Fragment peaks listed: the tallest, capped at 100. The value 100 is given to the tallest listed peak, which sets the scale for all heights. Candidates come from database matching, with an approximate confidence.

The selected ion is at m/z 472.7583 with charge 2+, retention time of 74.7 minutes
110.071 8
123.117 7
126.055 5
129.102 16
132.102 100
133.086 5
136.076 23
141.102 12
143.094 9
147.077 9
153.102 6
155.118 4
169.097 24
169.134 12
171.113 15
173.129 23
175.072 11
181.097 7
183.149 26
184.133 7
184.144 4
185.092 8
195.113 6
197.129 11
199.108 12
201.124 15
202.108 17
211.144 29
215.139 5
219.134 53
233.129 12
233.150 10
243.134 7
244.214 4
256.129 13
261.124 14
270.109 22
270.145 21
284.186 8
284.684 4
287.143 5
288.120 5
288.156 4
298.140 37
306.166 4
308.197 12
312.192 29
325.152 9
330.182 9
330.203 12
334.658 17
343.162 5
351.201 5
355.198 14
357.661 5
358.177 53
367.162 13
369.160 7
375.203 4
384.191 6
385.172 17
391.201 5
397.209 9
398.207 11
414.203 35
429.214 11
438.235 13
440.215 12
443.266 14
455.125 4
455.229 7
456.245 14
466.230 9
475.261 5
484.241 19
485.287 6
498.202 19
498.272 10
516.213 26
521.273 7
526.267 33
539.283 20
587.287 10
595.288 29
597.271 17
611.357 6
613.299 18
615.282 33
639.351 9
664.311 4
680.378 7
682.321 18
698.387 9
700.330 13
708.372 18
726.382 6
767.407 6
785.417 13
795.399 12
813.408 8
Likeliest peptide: IPPYPASSL [near certain]
Molecular formula: C45H69N9O13
Precursor error: +0.6 ppm
Cleavages seen: 5 of 8
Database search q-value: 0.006
Peak assignments:
- y1, 132.10
- imm Y, 136.08
- a2, 183.15
- y2-H2O, 201.12
- b2, 211.14
- y2, 219.13
- int. PAS, 256.13
- y3-H2O, 288.16
- y3, 306.17
- b3, 308.20
- int. PASS, 343.16
- int. PPY, 358.18
- int. PYPA, 429.21
- int. PPYP, 455.23
- y5-H2O, 456.25
- int. PPYPA, 526.27
- a6, 611.36
- int. PPYPAS, 613.30
- b6, 639.35
- a7, 698.39
- b7-H2O, 708.37
- b7, 726.38
- a8, 785.42
- b8-H2O, 795.40
- b8, 813.41

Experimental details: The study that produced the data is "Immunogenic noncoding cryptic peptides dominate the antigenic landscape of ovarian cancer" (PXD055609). Sample: Homo sapiens. The study asks whether HLA class I presents immunogenic cryptic peptides from noncoding genomic regions in ovarian cancer. HLA-I immunopeptidomics combined with RNA sequencing was applied to five metastatic ovarian tumors, and prioritized cryptic peptides were tested for stimulation of autologous CD8+ T cells. Experimental condition: clinical group: metastatic ovarian cancer; extract: HLA class I immunopeptidome. Which protease was used? None; the peptides were measured undigested. Acquisition details: instrument Orbitrap Eclipse, fragmentation HCD.